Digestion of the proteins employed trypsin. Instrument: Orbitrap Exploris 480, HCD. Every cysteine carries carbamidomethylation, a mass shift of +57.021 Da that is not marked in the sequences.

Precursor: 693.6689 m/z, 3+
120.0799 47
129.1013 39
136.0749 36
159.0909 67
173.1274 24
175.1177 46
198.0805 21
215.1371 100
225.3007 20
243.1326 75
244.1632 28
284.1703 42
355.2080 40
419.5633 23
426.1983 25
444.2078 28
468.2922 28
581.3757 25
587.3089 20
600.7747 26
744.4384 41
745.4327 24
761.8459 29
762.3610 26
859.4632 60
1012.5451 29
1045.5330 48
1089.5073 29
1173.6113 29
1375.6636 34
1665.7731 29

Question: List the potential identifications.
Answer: LENSIM[+15.9949]SDGAWDYLLAHK (confident)

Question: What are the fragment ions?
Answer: 215.1371 (a2); 243.1326 (b2); 159.0909 (Imm-W); 859.4632 (y7); 1045.5330 (y8); 284.1703 (y2); 744.4384 (y6); 355.2080 (y3); 129.1013 (y1-H2O); 136.0749 (Imm-Y); 1375.6636 (y12); 761.8459 (y13^2+); 1173.6113 (y10); 444.2078 (b4); 468.2922 (y4); 581.3757 (y5); 426.1983 (b4-H2O); 587.3089 (y10^2+)

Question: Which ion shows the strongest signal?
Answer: m/z 215.1371 is due to a2, that is, the first 2 residues (LE), charge 1+, minus CO.

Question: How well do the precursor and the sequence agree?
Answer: The m/z calculates to 693.6666, so the error is +3.4 ppm.